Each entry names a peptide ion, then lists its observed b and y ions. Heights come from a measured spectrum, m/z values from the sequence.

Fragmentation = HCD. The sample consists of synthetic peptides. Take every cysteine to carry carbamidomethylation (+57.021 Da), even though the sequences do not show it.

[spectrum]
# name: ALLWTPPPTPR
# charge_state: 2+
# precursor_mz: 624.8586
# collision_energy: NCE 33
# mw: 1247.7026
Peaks
185.128[21.0%] <b2>,
272.172[7.0%] <y2>,
284.166[6.0%] <y5 2+>,
298.213[15.0%] <b3>,
332.692[21.0%] <y6 2+>,
383.216[3.0%] <y7 2+>,
470.272[5.0%] <y4>,
484.292[5.0%] <b4>,
567.325[18.0%] <y5>,
585.340[5.0%] <b5>,
664.378[100.0%] <y6>,
765.425[40.0%] <y7>,
951.505[20.0%] <y8>,
1064.589[3.0%] <y9>

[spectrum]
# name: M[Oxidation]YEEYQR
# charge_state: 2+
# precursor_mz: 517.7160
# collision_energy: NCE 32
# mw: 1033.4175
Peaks
175.119[18.0%] <y1>,
303.178[15.0%] <y2>,
311.106[15.0%] <b2>,
440.149[13.0%] <b3>,
466.241[37.0%] <y3>,
569.191[2.0%] <b4>,
595.283[63.0%] <y4>,
724.326[100.0%] <y5>,
887.389[36.0%] <y6>

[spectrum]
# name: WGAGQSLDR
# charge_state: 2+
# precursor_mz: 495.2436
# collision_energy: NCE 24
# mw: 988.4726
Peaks
175.119[11.0%] <y1>,
244.108[40.0%] <b2>,
290.146[10.0%] <y2>,
309.664[1.0%] <y5 2+>,
315.145[19.0%] <b3>,
372.167[5.0%] <b4>,
373.693[1.0%] <y7 2+>,
403.230[11.0%] <y3>,
490.262[31.0%] <y4>,
500.225[2.0%] <b5>,
618.321[11.0%] <y5>,
675.342[65.0%] <y6>,
746.379[58.0%] <y7>,
803.401[100.0%] <y8>

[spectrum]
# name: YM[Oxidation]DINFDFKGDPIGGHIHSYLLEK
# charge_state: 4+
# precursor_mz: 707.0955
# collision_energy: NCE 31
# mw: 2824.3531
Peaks
147.113[40.0%] <y1>,
276.155[22.0%] <y2>,
311.106[34.0%] <b2>,
389.239[20.0%] <y3>,
426.133[36.0%] <b3>,
445.243[15.0%] <y7 2+>,
456.254[3.0%] <y12 3+>,
488.605[3.0%] <y13 3+>,
501.785[7.0%] <y8 2+>,
502.324[8.0%] <y4>,
539.217[7.0%] <b4>,
570.314[9.0%] <y9 2+>,
588.653[6.0%] <y16 3+>,
598.825[4.0%] <y10 2+>,
608.607[2.0%] <b16 3+>,
627.336[28.0%] <y11 2+>,
637.676[17.0%] <y17 3+>,
665.387[10.0%] <y5>,
676.018[3.0%] <y18 3+>,
681.787[7.0%] <b11 2+>,
683.878[7.0%] <y12 2+>,
725.041[11.0%] <y19 3+>,
732.404[100.0%] <y13 2+>,
752.419[23.0%] <y6>,
763.055[24.0%] <y20 3+>,
789.917[11.0%] <y14 2+>,
800.750[16.0%] <y21 3+>,
818.428[66.0%] <y15 2+>,
839.092[51.0%] <y22 3+>,
882.476[22.0%] <y16 2+>,
889.478[45.0%] <y7>,
915.355[6.0%] <b7>,
956.010[15.0%] <y17 2+>,
1002.562[17.0%] <y8>,
1013.523[14.0%] <y18 2+>,
1087.057[5.0%] <y19 2+>,
1139.621[3.0%] <y9>,
1144.079[9.0%] <y20 2+>,
1196.642[3.0%] <y10>,
1253.664[14.0%] <y11>,
1463.801[6.0%] <y13>

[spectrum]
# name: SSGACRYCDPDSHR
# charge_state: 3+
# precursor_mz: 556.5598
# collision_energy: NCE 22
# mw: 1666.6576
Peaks
175.071[26.0%] <b2>,
175.119[2.0%] <y1>,
200.109[1.0%] <y3 2+>,
232.093[5.0%] <b3>,
303.130[5.0%] <b4>,
306.148[41.0%] <y5 2+>,
363.662[3.0%] <y6 2+>,
391.666[2.0%] <b7 2+>,
399.210[5.0%] <y3>,
443.677[2.0%] <y7 2+>,
463.161[1.0%] <b5>,
471.681[5.0%] <b8 2+>,
514.237[3.0%] <y4>,
525.209[1.0%] <y8 2+>,
529.195[25.0%] <b9 2+>,
603.259[6.0%] <y9 2+>,
611.290[28.0%] <y5>,
619.262[1.0%] <b6>,
635.235[2.0%] <b11 2+>,
683.275[26.0%] <y10 2+>,
718.793[12.0%] <y11 2+>,
726.317[7.0%] <y6>,
747.304[100.0%] <y12 2+>,
782.325[2.0%] <b7>,
790.820[8.0%] <y13 2+>,
886.347[2.0%] <y7>,
1057.383[12.0%] <b9>